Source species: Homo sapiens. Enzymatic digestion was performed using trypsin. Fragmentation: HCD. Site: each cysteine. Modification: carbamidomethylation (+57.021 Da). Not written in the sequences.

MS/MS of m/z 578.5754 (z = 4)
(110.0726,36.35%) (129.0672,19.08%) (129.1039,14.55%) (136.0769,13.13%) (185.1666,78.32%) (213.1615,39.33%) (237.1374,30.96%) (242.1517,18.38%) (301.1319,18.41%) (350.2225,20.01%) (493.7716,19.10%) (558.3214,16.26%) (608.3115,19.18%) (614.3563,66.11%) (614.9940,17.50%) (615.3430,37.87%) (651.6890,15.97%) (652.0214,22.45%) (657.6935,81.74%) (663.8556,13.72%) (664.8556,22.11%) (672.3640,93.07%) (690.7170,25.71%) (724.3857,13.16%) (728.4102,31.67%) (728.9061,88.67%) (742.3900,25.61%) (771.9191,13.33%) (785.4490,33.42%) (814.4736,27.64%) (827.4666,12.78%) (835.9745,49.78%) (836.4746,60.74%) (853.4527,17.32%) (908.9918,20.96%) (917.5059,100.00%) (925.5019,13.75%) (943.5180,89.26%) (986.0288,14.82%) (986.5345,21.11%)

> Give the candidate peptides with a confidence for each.
GAIVHYTILNNHVYRRSLGK (probable)

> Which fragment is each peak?
y15++ 917.5059
y11++ 672.3640
y12++ 728.9061
y16+++ 657.6935
y14++ iso1 836.4746
y14++ 835.9745
internal IV 213.1615
y10++ 615.3430
immonium H 110.0726
y13++ 785.4490
y18+++ 728.4102
y17+++ 690.7170
b7 742.3900
y16++ iso1 986.5345
y15-NH3++ 908.9918
y6-NH3++ 350.2225
b2 129.0672
b3 242.1517
y9++ 558.3214
y16++ 986.0288
y11-NH3++ 663.8556
b7-H2O 724.3857
immonium Y 136.0769
y14-NH3++ 827.4666